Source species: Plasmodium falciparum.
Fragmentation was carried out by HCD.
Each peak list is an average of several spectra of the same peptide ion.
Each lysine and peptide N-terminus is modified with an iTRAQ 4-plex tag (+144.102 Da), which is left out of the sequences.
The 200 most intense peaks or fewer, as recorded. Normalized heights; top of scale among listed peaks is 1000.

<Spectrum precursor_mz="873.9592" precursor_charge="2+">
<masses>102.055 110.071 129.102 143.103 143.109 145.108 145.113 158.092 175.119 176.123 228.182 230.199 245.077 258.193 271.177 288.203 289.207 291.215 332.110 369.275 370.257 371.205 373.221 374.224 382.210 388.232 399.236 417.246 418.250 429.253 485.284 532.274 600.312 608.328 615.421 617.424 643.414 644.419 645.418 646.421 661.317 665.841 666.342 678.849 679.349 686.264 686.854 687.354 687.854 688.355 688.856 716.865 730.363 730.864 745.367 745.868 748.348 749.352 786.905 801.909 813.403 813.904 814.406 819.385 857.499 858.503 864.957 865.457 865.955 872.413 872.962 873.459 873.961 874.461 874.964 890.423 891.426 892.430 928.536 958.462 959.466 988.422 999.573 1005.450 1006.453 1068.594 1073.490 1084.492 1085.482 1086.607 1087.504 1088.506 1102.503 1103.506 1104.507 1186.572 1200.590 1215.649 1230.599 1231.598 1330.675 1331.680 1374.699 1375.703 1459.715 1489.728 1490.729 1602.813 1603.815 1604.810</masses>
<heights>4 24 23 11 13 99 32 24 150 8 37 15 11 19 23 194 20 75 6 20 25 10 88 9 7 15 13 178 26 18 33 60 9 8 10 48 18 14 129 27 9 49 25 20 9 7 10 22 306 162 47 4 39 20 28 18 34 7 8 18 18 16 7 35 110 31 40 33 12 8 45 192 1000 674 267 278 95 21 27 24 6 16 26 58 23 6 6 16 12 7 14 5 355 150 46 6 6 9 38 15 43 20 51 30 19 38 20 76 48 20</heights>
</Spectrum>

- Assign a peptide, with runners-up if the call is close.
  IDKPDAASEDELR
P(correct): 99%

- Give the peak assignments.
  imm. E (102.055), cleaved tag (145.108), y1-17 (158.092), y1 (175.119), y1+i (176.123), a1 (230.199), int ED (245.077), b1 (258.193), y2-17 (271.177), y2 (288.203), y2+i (289.207), int SED (332.110), int KP (370.257), b2 (373.221), b2+i (374.224), int DK (388.232), y3-18 (399.236), y3 (417.246), y3+i (418.250), int DKP (485.284), y4 (532.274), int DKPD (600.312), b9^2 (608.328), a3 (617.424), b3 (645.418), b3+i (646.421), y5 (661.317), b10^2 (665.841), b10^2+i (666.342), y11-18^2 (678.849), y11-18^2+i (679.349), y11^2 (687.854), y11^2+i (688.355), y11^2+2i (688.856), b11^2 (730.363), b11^2+i (730.864), y12^2 (745.367), y12^2+i (745.868), y6 (748.348), y6+i (749.352), b12^2 (786.905), y7 (819.385), b5 (857.499), b5+i (858.503), prec-18^2 (864.957), prec-18^2+i (865.457), prec-18^2+2i (865.955), prec^2 (873.961), prec^2+i (874.461), prec^2+2i (874.964), y8 (890.423), y8+i (891.426), y8+2i (892.430), b6 (928.536), y9-17 (988.422), b7 (999.573), y9 (1005.450), y9+i (1006.453), b8-18 (1068.594), y10-18 (1084.492), y10-17 (1085.482), b8 (1086.607), y10 (1102.503), y10+i (1103.506), y10+2i (1104.507), b9 (1215.649), b10 (1330.675), b10+i (1331.680), y11 (1374.699), y11+i (1375.703), b11 (1459.715), y12 (1489.728), y12+i (1490.729)